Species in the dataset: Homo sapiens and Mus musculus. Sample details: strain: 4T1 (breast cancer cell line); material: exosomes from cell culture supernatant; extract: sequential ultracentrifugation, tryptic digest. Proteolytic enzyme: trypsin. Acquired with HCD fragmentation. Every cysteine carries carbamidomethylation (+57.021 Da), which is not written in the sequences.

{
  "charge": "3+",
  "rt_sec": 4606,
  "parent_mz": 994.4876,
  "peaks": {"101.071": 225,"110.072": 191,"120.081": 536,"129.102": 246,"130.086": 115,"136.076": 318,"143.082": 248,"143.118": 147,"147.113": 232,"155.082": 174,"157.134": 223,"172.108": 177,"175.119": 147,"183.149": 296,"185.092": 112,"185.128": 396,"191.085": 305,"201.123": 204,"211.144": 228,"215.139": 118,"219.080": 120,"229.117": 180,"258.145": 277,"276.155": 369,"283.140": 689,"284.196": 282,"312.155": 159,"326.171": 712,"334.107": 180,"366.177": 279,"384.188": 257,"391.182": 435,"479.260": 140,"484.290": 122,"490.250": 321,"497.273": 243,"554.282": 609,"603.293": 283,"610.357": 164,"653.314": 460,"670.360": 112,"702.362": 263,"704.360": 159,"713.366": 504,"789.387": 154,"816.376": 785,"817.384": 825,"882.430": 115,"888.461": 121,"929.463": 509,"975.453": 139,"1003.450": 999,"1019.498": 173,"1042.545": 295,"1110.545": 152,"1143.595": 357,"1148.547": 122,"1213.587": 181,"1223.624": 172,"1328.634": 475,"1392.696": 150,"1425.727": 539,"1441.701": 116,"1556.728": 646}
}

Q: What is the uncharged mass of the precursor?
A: 2980.441 Da, obtained as 3 × (m/z − 1.00728).

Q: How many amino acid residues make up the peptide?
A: Peptide length = 26 residues.

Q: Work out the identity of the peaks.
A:
101.071	immonium Q
129.102	y1-H2O
130.086	y1-NH3
136.076	immonium Y
147.113	y1
155.082	internal PG
183.149	internal PL-CO
191.085	a2
201.123	internal DL-CO
211.144	internal PL
215.139	internal TL
219.080	b2
229.117	internal DL
258.145	y2-H2O
276.155	y2
283.140	internal PGQ
326.171	internal PLD
334.107	b3
384.188	internal PGQT
391.182	y3
484.290	internal DLRV
490.250	y4
497.273	internal PGQTL
554.282	internal PLDLD
603.293	b5
610.357	internal PGQTLI
653.314	y5
702.362	b6
704.360	y12-H2O²⁺
713.366	y12²⁺
789.387	a7
816.376	y6
817.384	b7
929.463	y7
975.453	a9
1003.450	b9
1042.545	y8
1143.595	y9
1213.587	b11
1425.727	y12
1441.701	b13
1556.728	b14

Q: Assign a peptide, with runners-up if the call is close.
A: SMDLRVN[+0.9840]GEPLDLDPGQTLIYYVDEK
Est. probability: 99%

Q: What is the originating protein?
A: Epithelial cell adhesion molecule (Epcam, Q99JW5, Mus musculus), residues 231 to 256 (shared; other genes: 1).

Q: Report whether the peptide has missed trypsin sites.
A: Missed after R5; count 1.